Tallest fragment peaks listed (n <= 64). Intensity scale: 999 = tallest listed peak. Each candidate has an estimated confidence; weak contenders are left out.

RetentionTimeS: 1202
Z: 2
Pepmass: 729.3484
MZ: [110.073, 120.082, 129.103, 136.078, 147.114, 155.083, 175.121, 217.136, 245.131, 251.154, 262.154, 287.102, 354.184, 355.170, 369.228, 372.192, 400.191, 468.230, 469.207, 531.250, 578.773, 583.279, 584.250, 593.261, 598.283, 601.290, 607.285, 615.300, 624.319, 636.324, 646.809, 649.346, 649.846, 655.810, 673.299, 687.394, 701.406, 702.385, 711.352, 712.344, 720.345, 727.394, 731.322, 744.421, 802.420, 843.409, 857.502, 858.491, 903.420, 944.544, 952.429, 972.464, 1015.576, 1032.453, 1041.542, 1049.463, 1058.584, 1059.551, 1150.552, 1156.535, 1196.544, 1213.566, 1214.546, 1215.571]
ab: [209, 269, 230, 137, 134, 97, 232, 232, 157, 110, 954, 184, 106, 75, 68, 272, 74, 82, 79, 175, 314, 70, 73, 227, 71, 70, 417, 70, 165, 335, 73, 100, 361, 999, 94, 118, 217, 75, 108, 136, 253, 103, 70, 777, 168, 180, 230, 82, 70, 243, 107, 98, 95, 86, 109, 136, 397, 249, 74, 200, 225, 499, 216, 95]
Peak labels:
m/z 175.121: y1
m/z 262.154: y2
m/z 593.261: y5
m/z 843.409: y7
m/z 972.464: y8
m/z 1156.535: y10
m/z 578.773: y10++
m/z 1213.566: y11
m/z 607.285: y11++
m/z 655.810: y12++
m/z 245.131: b2
m/z 1196.544: b11
m/z 598.283: y11-H2O++
m/z 646.809: y12-H2O++
m/z 468.230: b5-H2O
m/z 217.136: a2
m/z 720.345: precursor-H2O++
m/z 155.083: PG internal
m/z 251.154: LH internal
m/z 110.073: Imm-H
m/z 120.082: Imm-F
Peptide matches:
1. FPGPSELHSEDSR - 99%
Elemental formula: C62H92N18O23
Theoretical neutral mass: 1456.6583 Da
Precursor mass error: +16.4 ppm
Explained intensity: 46%
Backbone bonds with an ion: 8 of 12
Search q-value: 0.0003
Protein match: Growth/differentiation factor 15 (GDF15, Q99988)
Observed mass: 1456.682 Da
Termini: one end was not made by the enzyme
Order not shown by the fragments: P4-S5, L7-H8, S9-D11

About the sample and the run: The sample was taken from Homo sapiens. Conditions of this sample: strain: HK-2; material: cells; treatment: sodium oxalate. The digestion used trypsin. The peptide ions were fragmented by HCD; the mass spectrometer was Q Exactive.